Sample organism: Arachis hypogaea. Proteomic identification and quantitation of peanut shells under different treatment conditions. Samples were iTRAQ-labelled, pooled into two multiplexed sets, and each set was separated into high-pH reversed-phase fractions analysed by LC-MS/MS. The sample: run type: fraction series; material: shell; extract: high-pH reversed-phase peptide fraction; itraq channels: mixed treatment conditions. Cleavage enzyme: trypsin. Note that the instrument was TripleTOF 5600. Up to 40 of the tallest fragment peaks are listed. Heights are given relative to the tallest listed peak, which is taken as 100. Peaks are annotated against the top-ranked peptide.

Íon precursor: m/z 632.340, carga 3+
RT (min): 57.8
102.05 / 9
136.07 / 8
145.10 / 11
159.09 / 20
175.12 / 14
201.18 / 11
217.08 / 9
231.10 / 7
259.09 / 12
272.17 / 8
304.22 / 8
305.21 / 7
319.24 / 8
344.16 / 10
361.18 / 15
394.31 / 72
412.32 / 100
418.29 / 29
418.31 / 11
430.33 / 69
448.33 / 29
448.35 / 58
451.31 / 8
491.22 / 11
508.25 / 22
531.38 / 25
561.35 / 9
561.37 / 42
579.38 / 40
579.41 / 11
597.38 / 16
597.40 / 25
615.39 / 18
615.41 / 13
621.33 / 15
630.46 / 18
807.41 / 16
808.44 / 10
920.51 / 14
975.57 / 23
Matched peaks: 175.12 y1, 361.18 y3, 508.25 y4, 621.33 y5, 807.41 y6, 920.51 y7, 418.29 b1, 531.38 b2, 630.46 b3, 975.57 b6, 344.16 y3-NH3, 491.22 y4-NH3, 102.05 imm E, 159.09 imm W, 305.21 intact tag
Peptide call: (+304.21)-LLVSEELWLFGER [near certain]
Modified residues: an iTRAQ 8-plex tag on the N-terminus | Intensity explained: 29% | Precursor neutral mass: 1893.998 Da | Order not shown by the fragments: S4-E6, G11-E12